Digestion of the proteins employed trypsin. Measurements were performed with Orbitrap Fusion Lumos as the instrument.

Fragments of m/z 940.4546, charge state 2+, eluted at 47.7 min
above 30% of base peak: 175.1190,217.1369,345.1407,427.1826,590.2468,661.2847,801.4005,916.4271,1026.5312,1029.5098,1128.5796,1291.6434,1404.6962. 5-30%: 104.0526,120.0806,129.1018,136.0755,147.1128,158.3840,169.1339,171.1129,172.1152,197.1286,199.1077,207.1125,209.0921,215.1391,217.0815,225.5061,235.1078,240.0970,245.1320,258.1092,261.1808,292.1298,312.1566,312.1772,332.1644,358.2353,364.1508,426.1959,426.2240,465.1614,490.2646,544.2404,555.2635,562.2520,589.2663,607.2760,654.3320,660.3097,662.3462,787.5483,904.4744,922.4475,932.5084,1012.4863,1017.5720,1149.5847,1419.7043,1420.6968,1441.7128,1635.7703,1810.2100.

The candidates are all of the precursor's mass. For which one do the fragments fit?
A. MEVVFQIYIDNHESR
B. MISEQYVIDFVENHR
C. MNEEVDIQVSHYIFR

Answer: B
Per candidate, the matched b and y ions number 1 for A, 15 for B and 1 for C.

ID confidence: 0.99
Fragment assignments:
| m/z | ion |
|---|---|
| 104.0526 | imm(M) |
| 120.0806 | imm(F) |
| 136.0755 | imm(Y) |
| 175.1190 | y1 |
| 217.0815 | internal SE |
| 217.1369 | a2 |
| 240.0970 | internal EQ-H2O |
| 245.1320 | b2 |
| 258.1092 | internal EQ |
| 292.1298 | internal QY |
| 312.1772 | y2 |
| 332.1644 | b3 |
| 345.1407 | internal SEQ |
| 426.2240 | y3 |
| 555.2635 | y4 |
| 589.2663 | b5 |
| 654.3320 | y5 |
| 801.4005 | y6 |
| 916.4271 | y7 |
| 1012.4863 | y8-NH3 |
| 1029.5098 | y8 |
| 1128.5796 | y9 |
| 1291.6434 | y10 |
| 1419.7043 | y11 |
| 1420.6968 | y11 isotope |
| 1635.7703 | y13 |